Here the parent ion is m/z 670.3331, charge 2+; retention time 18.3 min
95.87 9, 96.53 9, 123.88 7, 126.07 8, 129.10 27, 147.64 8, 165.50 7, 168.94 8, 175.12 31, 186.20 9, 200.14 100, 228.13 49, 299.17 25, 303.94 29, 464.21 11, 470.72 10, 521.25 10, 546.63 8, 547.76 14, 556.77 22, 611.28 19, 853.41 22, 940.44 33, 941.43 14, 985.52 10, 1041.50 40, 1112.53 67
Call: NIATSGK(+57.02)FSSDR, favoured, 75%
Neutral mass: 1338.652 Da
Fragment ions:
| m/z | ion |
|---|---|
| 175.12 | y1 |
| 464.21 | y4 |
| 611.28 | y5 |
| 853.41 | y7 |
| 940.44 | y8 |
| 470.72 | y8++ |
| 1041.50 | y9 |
| 521.25 | y9++ |
| 1112.53 | y10 |
| 556.77 | y10++ |
| 228.13 | b2 |
| 299.17 | b3 |
| 547.76 | y10-H2O++ |
| 200.14 | a2 |

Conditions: The sample was prepared from Mus musculus. Peptides were generated by digestion with trypsin. For these measurements the instrument was Q Exactive HF and fragmentation was done by HCD.